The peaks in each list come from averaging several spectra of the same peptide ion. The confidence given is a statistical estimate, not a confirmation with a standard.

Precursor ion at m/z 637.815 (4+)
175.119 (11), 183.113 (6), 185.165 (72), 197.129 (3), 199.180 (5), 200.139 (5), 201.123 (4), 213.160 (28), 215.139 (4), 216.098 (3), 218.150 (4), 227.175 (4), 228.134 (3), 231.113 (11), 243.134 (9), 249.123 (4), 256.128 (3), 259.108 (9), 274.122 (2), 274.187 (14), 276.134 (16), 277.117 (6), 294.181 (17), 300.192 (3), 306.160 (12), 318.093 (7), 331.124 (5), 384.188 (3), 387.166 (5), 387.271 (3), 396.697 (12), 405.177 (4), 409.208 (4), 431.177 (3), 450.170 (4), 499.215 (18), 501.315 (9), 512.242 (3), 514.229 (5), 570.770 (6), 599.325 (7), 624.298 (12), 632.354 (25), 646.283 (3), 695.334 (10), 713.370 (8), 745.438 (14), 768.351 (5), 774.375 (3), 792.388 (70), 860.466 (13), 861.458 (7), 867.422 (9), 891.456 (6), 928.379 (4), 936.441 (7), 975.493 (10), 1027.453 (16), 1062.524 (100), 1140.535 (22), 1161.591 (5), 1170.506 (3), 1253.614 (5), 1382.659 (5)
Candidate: IVTSHDDVC(cam)LIEFQVPASQDFK
Confidence: very strong
Other contenders: none close
PTMs: carbamidomethylation on C9
Molecular formula: C113H174N28O37S
Matched intensity: 60%
Backbone bonds with an ion: 13 of 21
From protein: Bifunctional aspartokinase/homoserine dehydrogenase 2 (metL, P00562)
Residues: 310-331
Organism: Escherichia coli
Order not fixed by the main ion series: I1-V2, T3-D7, F13-Q14, S18-Q19, F21-K22
What each peak is: [(183.11, "int VT-H2O"), (185.17, "a2"), (197.13, "int VP"), (199.18, "int LI-CO"), (200.14, "int QV-CO"), (201.12, "int VT"), (213.16, "b2"), (215.14, "int IE-CO"), (216.10, "int SQ"), (227.18, "int LI"), (228.13, "int QV"), (243.13, "int IE"), (249.12, "int EF-CO"), (256.13, "int PAS"), (259.11, "int EF-H2O"), (274.12, "int C(cam)L"), (276.13, "int FQ"), (277.12, "int EF"), (294.18, "y2"), (331.12, "int SQD"), (384.19, "int PASQ"), (387.17, "int EFQ-H2O"), (396.70, "y7(2+)"), (405.18, "int EFQ"), (409.21, "y3"), (499.22, "int PASQD"), (514.23, "b9(2+)"), (570.77, "b10(2+)"), (624.30, "y5"), (646.28, "int PASQDF"), (695.33, "y6"), (768.35, "b7"), (774.38, "y7-H2O"), (792.39, "y7"), (867.42, "b8"), (891.46, "y8"), (1027.45, "b9"), (1140.54, "b10"), (1253.61, "b11"), (1382.66, "b12")]

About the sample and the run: Material from Escherichia coli was analysed. The experiment used HCD for fragmentation.